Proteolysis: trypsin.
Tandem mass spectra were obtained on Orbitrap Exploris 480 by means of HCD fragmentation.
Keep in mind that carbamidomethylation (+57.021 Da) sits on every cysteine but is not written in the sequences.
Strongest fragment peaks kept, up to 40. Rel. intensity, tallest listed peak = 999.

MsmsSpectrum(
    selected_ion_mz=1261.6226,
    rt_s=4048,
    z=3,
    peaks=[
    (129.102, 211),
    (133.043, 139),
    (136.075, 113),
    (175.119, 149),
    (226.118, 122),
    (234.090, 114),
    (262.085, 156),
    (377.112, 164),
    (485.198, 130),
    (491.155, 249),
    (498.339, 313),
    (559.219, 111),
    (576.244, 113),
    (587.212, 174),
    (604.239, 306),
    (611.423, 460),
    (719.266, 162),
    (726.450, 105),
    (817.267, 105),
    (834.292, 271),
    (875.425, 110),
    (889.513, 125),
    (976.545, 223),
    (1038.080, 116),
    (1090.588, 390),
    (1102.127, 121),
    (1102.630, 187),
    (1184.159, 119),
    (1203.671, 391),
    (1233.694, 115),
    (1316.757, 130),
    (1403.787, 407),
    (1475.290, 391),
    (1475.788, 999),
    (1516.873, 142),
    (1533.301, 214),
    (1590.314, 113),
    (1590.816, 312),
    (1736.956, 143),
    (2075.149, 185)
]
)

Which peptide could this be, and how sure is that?
CTDNLDDPSNADVYKPQLGYISILNSYDLPILR, 99%

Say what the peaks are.
  175.119 y1 +R
  498.339 y4 +PIL
  611.423 y5 +L
  726.450 y6 +D
  889.513 y7 +Y
  976.545 y8 +S
  1090.588 y9 +N
  1203.671 y10 +L
  1316.757 y11 +I
  1403.787 y12 +S
  1516.873 y13 +I
  1736.956 y15 +GY
  2075.149 y18 +PQL
  1038.080 y18²⁺
  1102.127 y19²⁺ +K
  1475.290 y26²⁺
  1590.314 y28²⁺ +DD
  262.085 b2 +CT
  377.112 b3 +D
  491.155 b4 +N
  604.239 b5 +L
  719.266 b6 +D
  834.292 b7 +D
  587.212 b5-NH3
  817.267 b7-NH3
  133.043 a1
  234.090 a2
  576.244 a5
  226.118 int. PQ
  485.198 int. PSNAD
  136.075 Imm-Y
  1102.630 y19²⁺ 13C
  1475.788 y26²⁺ 13C
  1590.816 y28²⁺ 13C

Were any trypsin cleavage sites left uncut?
No site was missed.

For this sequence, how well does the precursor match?
That is an error of -1.3 ppm, since the calculated m/z is 1261.6242.

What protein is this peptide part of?
Cruciferin BnC2 (BnC2, P33524, Brassica napus), residues 317 to 349 (shared; other genes: 3).